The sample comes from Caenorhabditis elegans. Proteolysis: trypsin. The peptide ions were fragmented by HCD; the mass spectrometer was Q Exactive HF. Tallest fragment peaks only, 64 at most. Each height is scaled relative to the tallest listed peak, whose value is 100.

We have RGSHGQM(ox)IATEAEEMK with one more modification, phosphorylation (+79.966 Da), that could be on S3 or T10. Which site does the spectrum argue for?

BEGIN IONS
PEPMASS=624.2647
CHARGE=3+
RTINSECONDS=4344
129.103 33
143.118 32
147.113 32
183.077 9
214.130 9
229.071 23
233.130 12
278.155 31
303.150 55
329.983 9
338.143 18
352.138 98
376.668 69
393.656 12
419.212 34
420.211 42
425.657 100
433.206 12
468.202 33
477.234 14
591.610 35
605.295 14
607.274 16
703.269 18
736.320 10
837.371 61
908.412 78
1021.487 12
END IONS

There is a fit between b6^2 at 352.138, b7^2 at 425.657 and y8 at 908.412 and S3, and none between b6^2 at 352.138, b7^2 at 425.657 and y8 at 908.412 and T10. The site is S3: RGS(ph)HGQM(ox)IATEAEEMK.

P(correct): 99%
Annotated peaks:
* 129.10 = y1-H2O
* 147.11 = y1
* 214.13 = b2
* 278.16 = y2
* 303.15 = b6-H3PO4^2
* 352.14 = b6^2
* 376.67 = b7-H3PO4^2
* 420.21 = b4-H3PO4
* 425.66 = b7^2
* 433.21 = b8-H3PO4^2
* 477.23 = b5-H3PO4
* 591.61 = prec-H3PO4^3
* 605.30 = b6-H3PO4
* 607.27 = y5
* 703.27 = b6
* 736.32 = y6
* 837.37 = y7
* 908.41 = y8
* 1021.49 = y9